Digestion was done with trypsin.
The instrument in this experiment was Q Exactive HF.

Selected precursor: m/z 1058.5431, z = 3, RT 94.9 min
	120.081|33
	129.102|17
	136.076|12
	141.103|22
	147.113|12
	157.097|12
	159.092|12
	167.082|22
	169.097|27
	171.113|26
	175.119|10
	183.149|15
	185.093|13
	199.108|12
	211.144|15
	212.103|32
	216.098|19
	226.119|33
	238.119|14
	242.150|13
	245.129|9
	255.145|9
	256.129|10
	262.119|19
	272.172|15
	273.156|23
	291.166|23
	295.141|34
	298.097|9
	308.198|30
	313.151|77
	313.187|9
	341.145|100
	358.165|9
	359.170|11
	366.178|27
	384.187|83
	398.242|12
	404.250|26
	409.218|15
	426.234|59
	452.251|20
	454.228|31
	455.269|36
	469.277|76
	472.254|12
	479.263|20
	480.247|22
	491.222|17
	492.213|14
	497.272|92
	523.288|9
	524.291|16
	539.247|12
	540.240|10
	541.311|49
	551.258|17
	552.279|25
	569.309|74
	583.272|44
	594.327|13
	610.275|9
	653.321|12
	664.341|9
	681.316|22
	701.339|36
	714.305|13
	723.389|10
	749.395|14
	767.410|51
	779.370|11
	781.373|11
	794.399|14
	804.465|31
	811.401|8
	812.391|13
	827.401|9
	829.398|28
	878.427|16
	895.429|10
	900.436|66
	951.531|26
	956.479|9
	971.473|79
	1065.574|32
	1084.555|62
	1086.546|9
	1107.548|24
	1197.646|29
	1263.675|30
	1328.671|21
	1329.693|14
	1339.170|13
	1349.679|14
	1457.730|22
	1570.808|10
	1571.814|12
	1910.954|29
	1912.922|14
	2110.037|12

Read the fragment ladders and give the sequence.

A neutral mass of 3172.607 Da follows from the precursor at m/z 1058.5431 with charge 3+.

y series | from C-terminus | start H2O + H+ (19.018):
y1 147.113: +128.095 = K
y3 291.166: +144.053 = a mass that would fit G + S
y4 404.250: +113.084 = L/I
y5 541.311: +137.061 = H
y6 701.339: +160.028 = C(+57.02)
y7 829.398: +128.059 = Q
y8 900.436: +71.038 = A
y9 971.473: +71.037 = A
y10 1084.555: +113.082 = L/I
y11 1197.646: +113.091 = L/I
y12 1328.671: +131.025 = M
y13 1457.730: +129.059 = E
y14 1570.808: +113.078 = L/I
y? 1910.954: +340.146 = unidentified residues
Gap between the last y ion and the whole peptide (MH+): 1262.66 = unidentified residues

b ladder, starting at 1.007 for a proton, read from the N-terminus:
b2 169.097: +168.090 = a mass that would fit A + P
b3 256.129: +87.032 = S
b4 384.187: +128.058 = Q
b5 497.272: +113.085 = L/I
b6 594.327: +97.055 = P
b8 804.465: +210.138 = a mass that would fit L/I + P
b9 951.531: +147.066 = F
b10 1065.574: +114.043 = N
b12 1263.675: +198.101 = a mass that would fit P + T

So far the sequence reads (168.090 Da)SQLP(210.138 Da)FN(198.101 Da)(340.146 Da)LEMLLAAQC[+57.0215]HL(144.053 Da)K, with masses in place of the unread parts. Any L could be I.

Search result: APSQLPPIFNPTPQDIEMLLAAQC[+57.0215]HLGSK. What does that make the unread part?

Gap 168.090 -> AP (168.090)
Gap 210.138 -> PI (210.137)
Gap 198.101 -> PT (198.100)
Gap 340.146 -> PQD (340.138)
Gap 144.053 -> GS (144.053)
Total: 3172.605 Da calculated, 3172.607 Da from the precursor.

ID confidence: secure
Ions assigned:
120.081  F immonium
129.102  y1-H2O
141.103  a2
147.113  y1
157.097  int. PS-CO
167.082  int. PS-H2O
169.097  b2
171.113  int. LG
183.149  int. LP-CO
185.093  int. PS
199.108  int. PT
211.144  int. LP
212.103  int. NP
216.098  int. SQ
226.119  int. PQ
238.119  b3-H2O
242.150  int. QL
256.129  b3
262.119  int. FN
273.156  y3-H2O
291.166  y3
295.141  int. PSQ-H2O
298.097  int. C[+57.0215]H
308.198  int. LPP
313.151  int. PSQ
341.145  int. PQD
359.170  int. FNP
366.178  b4-H2O
384.187  b4
404.250  y4
426.234  int. PSQL
454.228  int. PQDI
455.269  int. PPIF
469.277  a5
472.254  int. PIFN
479.263  b5-H2O
480.247  b5-NH3
497.272  b5
523.288  int. PSQLP
539.247  int. PTPQD
541.311  y5
569.309  int. PPIFN
583.272  int. PQDIE
594.327  b6
701.339  y6
804.465  b8
829.398  y7
900.436  y8
951.531  b9
971.473  y9
1065.574  b10
1084.555  y10
1197.646  y11
1263.675  b12
1328.671  y12
1339.170  y24^2
1457.730  y13
1570.808  y14
1571.814  y14 iso1
1910.954  y17